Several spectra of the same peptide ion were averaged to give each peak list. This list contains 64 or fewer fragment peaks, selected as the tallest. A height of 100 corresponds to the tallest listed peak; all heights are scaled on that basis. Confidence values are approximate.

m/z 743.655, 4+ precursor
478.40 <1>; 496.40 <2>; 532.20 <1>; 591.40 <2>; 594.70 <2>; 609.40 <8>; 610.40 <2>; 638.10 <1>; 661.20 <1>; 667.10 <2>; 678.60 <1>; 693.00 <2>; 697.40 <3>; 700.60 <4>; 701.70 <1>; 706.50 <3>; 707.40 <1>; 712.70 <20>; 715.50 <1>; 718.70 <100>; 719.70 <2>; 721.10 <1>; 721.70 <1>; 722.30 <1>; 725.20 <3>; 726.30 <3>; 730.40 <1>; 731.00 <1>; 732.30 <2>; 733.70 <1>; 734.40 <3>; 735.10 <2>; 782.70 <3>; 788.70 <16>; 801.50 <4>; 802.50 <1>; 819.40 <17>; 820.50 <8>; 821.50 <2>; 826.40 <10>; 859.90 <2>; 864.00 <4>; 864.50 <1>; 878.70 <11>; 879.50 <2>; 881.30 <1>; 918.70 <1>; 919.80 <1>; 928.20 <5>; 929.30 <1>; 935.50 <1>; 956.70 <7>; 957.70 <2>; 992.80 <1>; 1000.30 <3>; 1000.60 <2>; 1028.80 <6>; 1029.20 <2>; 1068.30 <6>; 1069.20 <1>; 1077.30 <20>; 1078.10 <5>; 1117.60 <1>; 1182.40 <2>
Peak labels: y12++ 700.60, y15++ +DQL 878.70, y16++ +V 928.20, y17++ +G 956.70, y18++ +S 1000.30, y19++ +G 1028.80, y20++ +P 1077.30, y20+++ 718.70, y22+++ +PL 788.70, y23+++ +L 826.40, b5 496.40, b6 +L 609.40, b7 +P 706.50, b8 +L 819.40, b8-H2O 801.50, y20-H2O+++ or y20-NH3+++ 712.70, b6 isotope 610.40, b7 isotope 707.40, b8-H2O isotope 802.50, b8 isotope 820.50
Peptide call: APTIILPLPGSGVDQLCVDILHSEKPMK
Probability: 0.99
Could also be: none close
Elemental formula: C133H223N33O39S2
Calculated mass: 2970.5922 Da

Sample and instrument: Sample origin: Rattus norvegicus. The technique used to fragment the peptides was CID. The fragment scans are low resolution (about ±0.5 m/z).